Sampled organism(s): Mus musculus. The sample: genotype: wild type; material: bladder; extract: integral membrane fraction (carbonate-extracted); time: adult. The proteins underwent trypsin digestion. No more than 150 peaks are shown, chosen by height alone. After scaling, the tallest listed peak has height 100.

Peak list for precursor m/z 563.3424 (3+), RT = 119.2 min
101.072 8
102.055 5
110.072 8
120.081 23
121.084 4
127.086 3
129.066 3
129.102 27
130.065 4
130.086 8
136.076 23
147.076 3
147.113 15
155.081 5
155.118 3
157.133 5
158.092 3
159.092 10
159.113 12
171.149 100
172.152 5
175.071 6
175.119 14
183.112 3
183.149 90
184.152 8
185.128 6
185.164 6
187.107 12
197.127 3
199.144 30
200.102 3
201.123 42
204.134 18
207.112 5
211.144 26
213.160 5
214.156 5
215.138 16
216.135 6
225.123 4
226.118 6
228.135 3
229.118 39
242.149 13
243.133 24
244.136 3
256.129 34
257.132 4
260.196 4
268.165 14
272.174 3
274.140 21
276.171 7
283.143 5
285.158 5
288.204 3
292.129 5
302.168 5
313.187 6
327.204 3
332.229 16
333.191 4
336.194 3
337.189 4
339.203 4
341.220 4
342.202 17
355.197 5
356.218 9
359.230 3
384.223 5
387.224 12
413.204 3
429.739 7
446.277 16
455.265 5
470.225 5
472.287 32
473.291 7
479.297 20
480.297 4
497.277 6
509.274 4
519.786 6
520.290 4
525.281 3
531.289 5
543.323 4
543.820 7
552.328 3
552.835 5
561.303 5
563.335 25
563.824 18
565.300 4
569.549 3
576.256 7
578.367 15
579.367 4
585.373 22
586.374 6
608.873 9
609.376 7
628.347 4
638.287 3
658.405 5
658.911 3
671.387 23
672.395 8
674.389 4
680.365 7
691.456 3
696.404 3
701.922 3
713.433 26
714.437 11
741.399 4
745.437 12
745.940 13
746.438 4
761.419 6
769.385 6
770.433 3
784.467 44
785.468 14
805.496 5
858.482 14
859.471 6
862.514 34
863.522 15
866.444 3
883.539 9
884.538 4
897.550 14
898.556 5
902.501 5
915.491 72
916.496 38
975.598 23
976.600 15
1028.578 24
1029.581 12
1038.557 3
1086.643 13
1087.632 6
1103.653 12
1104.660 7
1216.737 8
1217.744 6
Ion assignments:
| m/z | ion |
|---|---|
| 147.113 | y1 +K |
| 332.229 | y2 +K(cam) |
| 479.297 | y3 +F |
| 578.367 | y4 +V |
| 691.456 | y5 +I |
| 805.496 | y6 +N |
| 862.514 | y7 +G |
| 975.598 | y8 +L |
| 1103.653 | y9 +Q |
| 552.328 | y9 2+ |
| 1216.737 | y10 +L |
| 608.873 | y10 2+ |
| 658.405 | y11 2+ +V |
| 701.922 | y12 2+ +S |
| 745.437 | y13 2+ +S |
| 199.144 | b2 +VV |
| 129.102 | y1-H2O |
| 130.086 | y1-NH3 |
| 1086.643 | y9-NH3 |
| 543.820 | y9-NH3 2+ |
| 268.165 | b3-H2O |
| 355.197 | b4-H2O |
| 171.149 | a2 |
| 256.129 | VSS-H2O internal |
| 274.140 | VSS internal |
| 285.158 | LGN internal |
| 327.204 | NIV internal |
| 341.220 | VLQ internal |
| 384.223 | GNIV internal |
| 387.224 | SSVL internal |
| 101.072 | imm(Q) |
| 120.081 | imm(F) |
| 121.084 | imm(F) M+1 |
| 172.152 | a2 M+1 |
| 257.132 | VSS-H2O internal M+1 |
| 480.297 | y3 M+1 |
| 579.367 | y4 M+1 |
| 609.376 | y10 2+ M+1 |
| 658.911 | y11 2+ M+1 |
| 745.940 | y13 2+ M+1 |
| 746.438 | y13 2+ M+2 |
| 863.522 | y7 M+1 |
| 976.600 | y8 M+1 |
| 1104.660 | y9 M+1 |
| 1217.744 | y10 M+1 |
Possible peptides: {"VVSSVLQLGNIVFK(cam)K": "75%"}